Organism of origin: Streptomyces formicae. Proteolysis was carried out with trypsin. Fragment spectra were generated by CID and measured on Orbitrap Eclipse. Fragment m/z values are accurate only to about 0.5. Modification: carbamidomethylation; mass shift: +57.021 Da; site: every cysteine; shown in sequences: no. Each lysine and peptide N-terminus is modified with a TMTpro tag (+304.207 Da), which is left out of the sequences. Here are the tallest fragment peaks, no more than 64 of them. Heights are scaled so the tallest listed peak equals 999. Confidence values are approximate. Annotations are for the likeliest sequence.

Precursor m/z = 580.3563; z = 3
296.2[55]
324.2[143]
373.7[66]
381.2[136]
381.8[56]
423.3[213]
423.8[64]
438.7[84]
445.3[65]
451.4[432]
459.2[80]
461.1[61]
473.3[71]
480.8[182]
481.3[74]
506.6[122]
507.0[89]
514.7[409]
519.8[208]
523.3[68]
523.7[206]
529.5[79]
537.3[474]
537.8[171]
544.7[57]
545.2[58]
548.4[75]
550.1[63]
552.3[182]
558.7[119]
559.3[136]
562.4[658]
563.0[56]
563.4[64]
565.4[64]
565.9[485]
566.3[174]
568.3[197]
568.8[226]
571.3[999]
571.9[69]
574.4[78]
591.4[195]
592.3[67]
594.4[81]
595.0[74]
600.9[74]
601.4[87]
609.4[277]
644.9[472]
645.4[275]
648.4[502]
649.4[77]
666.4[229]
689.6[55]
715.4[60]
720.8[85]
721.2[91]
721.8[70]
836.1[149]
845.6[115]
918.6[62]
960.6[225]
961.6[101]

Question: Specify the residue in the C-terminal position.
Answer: Residue: lysine (K).

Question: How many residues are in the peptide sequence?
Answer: 12 residues.

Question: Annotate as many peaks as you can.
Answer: y1+ at 451.4, y2+ at 552.3, y3+ at 609.4, y4+ at 666.4, b6+ at 845.6, b6++ at 423.3, b7+ at 960.6, b7++ at 480.8, b8++ at 537.3, b9++ at 565.9, b10++ at 594.4, b11++ at 644.9, y3-H2O+ at 591.4, y4-H2O+ at 648.4, y6-H2O++ at 438.7, a3+ at 548.4, b7+ iso1 at 961.6

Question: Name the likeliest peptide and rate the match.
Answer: GLTIGVDIGGTK
ID confidence: 99%

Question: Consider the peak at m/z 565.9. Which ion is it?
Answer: At m/z 565.9 the ion is b9++, which denotes the first 9 residues (GLTIGVDIG), charge 2+.

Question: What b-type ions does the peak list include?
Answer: b6, b7, b8, b9, b10 and b11.

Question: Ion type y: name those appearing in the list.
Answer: y1, y2, y3 and y4.